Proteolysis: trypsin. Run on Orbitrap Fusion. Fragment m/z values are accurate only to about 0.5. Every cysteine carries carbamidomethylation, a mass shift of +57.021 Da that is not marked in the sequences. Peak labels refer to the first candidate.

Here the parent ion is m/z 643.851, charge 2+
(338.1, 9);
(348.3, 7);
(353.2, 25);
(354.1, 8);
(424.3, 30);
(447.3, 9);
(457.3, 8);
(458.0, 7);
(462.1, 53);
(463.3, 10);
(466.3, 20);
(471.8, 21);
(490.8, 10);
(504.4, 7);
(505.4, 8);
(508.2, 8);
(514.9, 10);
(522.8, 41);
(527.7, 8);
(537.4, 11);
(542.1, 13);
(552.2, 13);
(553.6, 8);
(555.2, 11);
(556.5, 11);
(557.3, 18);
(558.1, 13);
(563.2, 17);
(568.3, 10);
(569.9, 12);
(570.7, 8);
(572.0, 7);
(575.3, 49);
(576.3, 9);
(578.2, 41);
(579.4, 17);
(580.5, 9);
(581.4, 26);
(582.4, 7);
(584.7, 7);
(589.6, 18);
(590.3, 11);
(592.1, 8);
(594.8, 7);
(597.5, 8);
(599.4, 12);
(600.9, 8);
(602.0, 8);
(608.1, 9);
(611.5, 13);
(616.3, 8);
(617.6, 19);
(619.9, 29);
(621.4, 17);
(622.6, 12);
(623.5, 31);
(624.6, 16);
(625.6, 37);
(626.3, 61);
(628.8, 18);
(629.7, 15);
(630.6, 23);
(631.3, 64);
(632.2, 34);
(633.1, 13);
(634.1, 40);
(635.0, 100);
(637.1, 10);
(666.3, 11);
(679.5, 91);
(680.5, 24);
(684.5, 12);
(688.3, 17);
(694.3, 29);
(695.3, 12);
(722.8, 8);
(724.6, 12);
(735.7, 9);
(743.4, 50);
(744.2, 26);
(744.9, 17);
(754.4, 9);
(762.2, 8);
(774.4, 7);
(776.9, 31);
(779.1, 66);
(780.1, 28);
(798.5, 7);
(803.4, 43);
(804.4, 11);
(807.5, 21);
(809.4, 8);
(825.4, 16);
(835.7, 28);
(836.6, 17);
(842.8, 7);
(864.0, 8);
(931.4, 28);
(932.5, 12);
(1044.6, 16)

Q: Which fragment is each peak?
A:
338.1: b3-H2O
348.3: y3
462.1: y4
463.3: y4 isotope
466.3: b4-H2O or y8^2+
522.8: y9^2+
575.3: y5
576.3: y5 isotope
581.4: b5-H2O
582.4: b5-H2O isotope
599.4: b5
635.0: prec-H2O^2+
688.3: y6
694.3: b6-H2O
695.3: b6-H2O isotope
803.4: y7
804.4: y7 isotope
807.5: b7-H2O
825.4: b7
931.4: y8
932.5: y8 isotope
1044.6: y9

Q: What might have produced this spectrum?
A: ELLQDIINNSK, 0.99

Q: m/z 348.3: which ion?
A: The peak at m/z 348.3 is y3: the last 3 residues (NSK), charge 1+.

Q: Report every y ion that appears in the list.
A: y3, y4, y5, y6, y7, y8 and y9.